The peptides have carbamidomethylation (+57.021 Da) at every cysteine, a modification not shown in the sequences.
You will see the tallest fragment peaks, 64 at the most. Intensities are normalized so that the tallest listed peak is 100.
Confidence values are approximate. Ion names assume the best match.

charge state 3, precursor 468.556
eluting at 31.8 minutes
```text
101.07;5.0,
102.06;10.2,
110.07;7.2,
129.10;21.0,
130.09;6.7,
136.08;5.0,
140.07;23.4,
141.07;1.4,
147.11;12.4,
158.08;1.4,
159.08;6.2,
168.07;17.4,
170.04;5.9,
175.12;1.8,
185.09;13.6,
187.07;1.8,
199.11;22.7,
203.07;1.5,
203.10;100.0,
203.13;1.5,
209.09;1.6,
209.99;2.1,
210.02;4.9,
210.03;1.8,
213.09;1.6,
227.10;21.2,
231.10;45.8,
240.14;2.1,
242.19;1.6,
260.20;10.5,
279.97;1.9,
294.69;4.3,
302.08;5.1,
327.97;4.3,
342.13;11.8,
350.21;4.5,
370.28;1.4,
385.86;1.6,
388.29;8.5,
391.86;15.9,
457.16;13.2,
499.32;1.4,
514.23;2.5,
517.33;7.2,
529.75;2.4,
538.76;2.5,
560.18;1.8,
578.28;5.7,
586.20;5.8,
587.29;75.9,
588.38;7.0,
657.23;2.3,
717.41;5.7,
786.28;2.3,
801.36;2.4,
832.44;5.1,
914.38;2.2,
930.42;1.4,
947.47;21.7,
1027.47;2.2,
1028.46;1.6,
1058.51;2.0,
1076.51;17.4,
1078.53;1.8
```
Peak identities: 147.11 y1 +K; 260.20 y2 +L; 388.29 y3 +K; 517.33 y4 +E; 588.38 y5 +A; 294.69 y5 2+; 717.41 y6 +E; 832.44 y7 +D; 947.47 y8 +D; 1076.51 y9 +E; 538.76 y9 2+; 587.29 y10 2+ +P; 391.86 y10 3+; 231.10 b2 +TE; 129.10 y1-H2O; 130.09 y1-NH3; 242.19 y2-H2O; 370.28 y3-H2O; 350.21 y6-H2O 2+; 529.75 y9-H2O 2+; 578.28 y10-H2O 2+; 213.09 b2-H2O; 203.10 a2; 199.11 internal EP-CO; 209.09 internal EP-H2O; 227.10 internal EP; 342.13 internal PED; 457.16 internal PEDD; 586.20 internal PEDDE; 657.23 internal PEDDEA; 102.06 immonium E
Leading candidate: TEPEDDEAEKLK - 99%
Modified residues: none; Elemental formula: C58H94N14O26; Calculated mass: 1402.6464 Da; Matched intensity: 77%; Precursor neutral mass: 1402.646 Da

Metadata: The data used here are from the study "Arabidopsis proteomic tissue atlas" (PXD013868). The biological material was derived from Arabidopsis thaliana. Sample details: strain: Columbia-0; genotype: wild type. Enzymatic digestion was performed using trypsin. Peptides were fragmented with HCD and the spectra were recorded on Q Exactive HF.